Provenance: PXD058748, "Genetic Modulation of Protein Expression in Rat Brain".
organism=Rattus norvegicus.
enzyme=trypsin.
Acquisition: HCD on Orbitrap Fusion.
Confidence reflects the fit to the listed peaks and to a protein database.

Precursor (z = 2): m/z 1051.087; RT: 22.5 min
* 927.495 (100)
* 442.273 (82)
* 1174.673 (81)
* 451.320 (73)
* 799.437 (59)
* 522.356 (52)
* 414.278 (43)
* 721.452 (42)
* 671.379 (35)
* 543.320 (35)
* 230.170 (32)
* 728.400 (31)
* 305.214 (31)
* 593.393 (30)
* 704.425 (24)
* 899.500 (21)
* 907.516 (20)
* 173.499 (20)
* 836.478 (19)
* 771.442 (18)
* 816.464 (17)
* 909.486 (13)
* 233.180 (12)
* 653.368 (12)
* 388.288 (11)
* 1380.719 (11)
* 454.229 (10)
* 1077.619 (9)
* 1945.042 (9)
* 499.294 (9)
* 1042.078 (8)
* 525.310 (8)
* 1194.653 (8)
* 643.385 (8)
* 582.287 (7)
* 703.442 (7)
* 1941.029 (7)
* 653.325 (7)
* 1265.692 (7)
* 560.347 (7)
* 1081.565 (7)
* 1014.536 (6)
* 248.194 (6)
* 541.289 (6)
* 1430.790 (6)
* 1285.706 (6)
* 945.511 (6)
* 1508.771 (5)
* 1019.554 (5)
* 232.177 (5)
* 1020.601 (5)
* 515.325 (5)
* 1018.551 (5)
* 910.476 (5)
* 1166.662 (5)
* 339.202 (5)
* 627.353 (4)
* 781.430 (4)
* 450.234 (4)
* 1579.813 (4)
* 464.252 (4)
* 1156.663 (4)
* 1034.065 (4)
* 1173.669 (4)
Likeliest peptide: [+304.2071]-HTQGAQPGLADQAAK[+304.2071] [very high]
Modified residues: a TMTpro tag on the N-terminus and a TMTpro tag on K15
Formula: C78[13C]14H151N23[15N]4O28
Monoisotopic mass: 2100.1573 Da
Bonds covered: 14 of 14
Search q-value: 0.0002
Measured neutral mass: 2100.159 Da
Order not shown by the fragments: none
Fragment matches: 451.320 y1; 522.356 y2; 593.393 y3; 721.452 y4; 836.478 y5; 907.516 y6; 1020.601 y7; 1077.619 y8; 1174.673 y9; 1430.790 y12; 442.273 b1; 543.320 b2; 671.379 b3; 728.400 b4; 799.437 b5; 927.495 b6; 1081.565 b8; 541.289 b8(2+); 1194.653 b9; 1265.692 b10; 1380.719 b11; 1508.771 b12; 1579.813 b13; 703.442 y4-H2O; 704.425 y4-NH3; 1156.663 y9-H2O; 1285.706 y10-NH3; 525.310 b2-H2O; 653.368 b3-H2O; 781.430 b5-H2O; 909.486 b6-H2O; 910.476 b6-NH3; 414.278 a1; 515.325 a2; 643.385 a3; 771.442 a5; 899.500 a6; 1166.662 a9; 1042.078 prec-H2O(2+); 339.202 int. PGLA; 454.229 int. PGLAD; 582.287 int. PGLADQ; 305.214 tag ion